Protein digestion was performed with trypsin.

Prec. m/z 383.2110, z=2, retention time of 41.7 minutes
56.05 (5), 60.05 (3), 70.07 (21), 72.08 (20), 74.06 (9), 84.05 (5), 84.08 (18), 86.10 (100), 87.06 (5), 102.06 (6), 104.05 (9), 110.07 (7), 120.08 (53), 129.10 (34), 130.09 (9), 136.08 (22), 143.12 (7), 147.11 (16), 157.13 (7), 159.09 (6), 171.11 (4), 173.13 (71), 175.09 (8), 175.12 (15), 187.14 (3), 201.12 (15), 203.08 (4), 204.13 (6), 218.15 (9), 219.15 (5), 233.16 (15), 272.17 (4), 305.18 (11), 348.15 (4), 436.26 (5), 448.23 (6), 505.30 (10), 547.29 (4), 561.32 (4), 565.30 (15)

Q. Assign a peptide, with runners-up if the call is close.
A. SLEAFAK (0.95)

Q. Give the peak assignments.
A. 60.05 [a1], 84.05 [immonium E-18], 84.08 [immonium K-17], 86.10 [immonium L/I], 102.06 [immonium E], 120.08 [immonium F], 129.10 [y1-18], 130.09 [y1-17], 147.11 [y1], 173.13 [a2], 201.12 [b2], 218.15 [y2], 348.15 [int EAF], 436.26 [y4], 547.29 [y5-18], 565.30 [y5]